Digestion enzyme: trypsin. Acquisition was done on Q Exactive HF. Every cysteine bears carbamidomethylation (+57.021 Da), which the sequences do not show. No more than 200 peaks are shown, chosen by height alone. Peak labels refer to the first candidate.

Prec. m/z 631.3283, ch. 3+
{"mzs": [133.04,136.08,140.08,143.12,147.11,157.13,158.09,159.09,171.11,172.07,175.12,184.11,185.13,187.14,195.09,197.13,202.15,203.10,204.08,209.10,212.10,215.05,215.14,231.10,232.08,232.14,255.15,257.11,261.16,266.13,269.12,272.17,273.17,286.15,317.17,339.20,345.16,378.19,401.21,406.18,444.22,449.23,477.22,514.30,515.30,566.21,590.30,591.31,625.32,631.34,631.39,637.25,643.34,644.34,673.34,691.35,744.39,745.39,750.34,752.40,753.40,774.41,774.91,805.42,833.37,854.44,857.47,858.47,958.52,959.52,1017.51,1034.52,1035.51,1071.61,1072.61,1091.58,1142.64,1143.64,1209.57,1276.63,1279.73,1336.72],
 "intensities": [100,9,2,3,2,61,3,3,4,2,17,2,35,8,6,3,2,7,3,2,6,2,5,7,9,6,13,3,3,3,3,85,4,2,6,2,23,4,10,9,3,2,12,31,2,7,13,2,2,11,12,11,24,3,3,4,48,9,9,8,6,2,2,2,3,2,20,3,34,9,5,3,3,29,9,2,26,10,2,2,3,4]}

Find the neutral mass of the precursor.
The m/z less the proton mass (1.00728), all multiplied by 3, is 1890.963 Da.

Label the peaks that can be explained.
133.04 Imm-C(cam); 157.13 a2; 158.09 y1-NH3; 172.07 int(NG); 175.12 y1; 184.11 int(PN-CO); 185.13 b2; 187.14 int(LT-CO); 195.09 int(GH); 197.13 int(LT-H2O); 203.10 int(TE-CO); 204.08 int(AC-CO); 209.10 int(HA); 212.10 int(PN); 215.14 int(LT); 231.10 int(TE); 232.08 int(AC); 255.15 y2-NH3; 266.13 int(GHA); 269.12 int(PNG); 272.17 y2; 273.17 y2+i; 317.17 a3; 345.16 b3; 401.21 y3; 406.18 int(PNGH); 477.22 int(PNGHA); 514.30 y4; 515.30 y4+i; 590.30 int(PNGHAL); 625.32 b12²⁺; 643.34 y5; 644.34 y5+i; 744.39 y6; 745.39 y6+i; 750.34 b7; 774.41 y14²⁺; 774.91 y14²⁺+i; 857.47 y7; 858.47 y7+i; 958.52 y8; 959.52 y8+i; 1035.51 b10; 1071.61 y9; 1072.61 y9+i; 1142.64 y10; 1143.64 y10+i; 1336.72 y12

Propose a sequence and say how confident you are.
LACPNGHALTLTEIEPR (99%)

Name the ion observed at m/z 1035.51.
m/z 1035.51: b10, the first 10 residues (LACPNGHALT), charge 1+.